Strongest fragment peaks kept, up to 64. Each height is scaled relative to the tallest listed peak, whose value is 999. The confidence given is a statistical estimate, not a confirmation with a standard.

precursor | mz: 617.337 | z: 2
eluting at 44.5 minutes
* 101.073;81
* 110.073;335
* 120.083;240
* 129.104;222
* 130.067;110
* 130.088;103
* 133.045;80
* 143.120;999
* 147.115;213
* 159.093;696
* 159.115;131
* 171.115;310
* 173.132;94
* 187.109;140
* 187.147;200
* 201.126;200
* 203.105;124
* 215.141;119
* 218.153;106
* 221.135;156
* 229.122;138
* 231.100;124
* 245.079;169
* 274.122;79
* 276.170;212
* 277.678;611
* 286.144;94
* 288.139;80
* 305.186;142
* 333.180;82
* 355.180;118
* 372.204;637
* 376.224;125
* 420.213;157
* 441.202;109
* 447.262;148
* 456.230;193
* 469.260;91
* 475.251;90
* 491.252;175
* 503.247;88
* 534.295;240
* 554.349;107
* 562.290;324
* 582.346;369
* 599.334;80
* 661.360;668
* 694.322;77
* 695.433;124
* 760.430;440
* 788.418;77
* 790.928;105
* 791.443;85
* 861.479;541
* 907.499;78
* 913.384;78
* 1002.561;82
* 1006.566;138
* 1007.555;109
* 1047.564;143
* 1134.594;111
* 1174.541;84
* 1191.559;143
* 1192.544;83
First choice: VSWTVVAASGEK, secure
Modified residues: none
Theoretical neutral mass: 1232.6401 Da
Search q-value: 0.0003
Protein: Aminopeptidase (RAK27_08265, A0AAW9JPS3)
Protein positions: 142-153
Protein's organism: Carnobacterium maltaromaticum
Stretches of unproven order: G10-E11
Marked peaks: 129.104 -> y1-18, 130.088 -> y1-17, 147.115 -> y1, 159.093 -> Imm-W, 159.115 -> a2, 187.109 -> b2, 333.180 -> y3, 355.180 -> b3-18, 372.204 -> y8-17^2, 420.213 -> y4, 456.230 -> b4-18, 491.252 -> y5, 562.290 -> y6, 661.360 -> y7, 760.430 -> y8, 861.479 -> y9, 1047.564 -> y10, 1134.594 -> y11

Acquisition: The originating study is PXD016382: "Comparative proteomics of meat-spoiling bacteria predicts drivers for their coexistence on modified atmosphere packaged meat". Sample details: material: bacterial cells; medium: meat simulation medium; time: exponential growth phase. Enzyme: trypsin. Instrument: Q Exactive HF-X (fragmentation by HCD).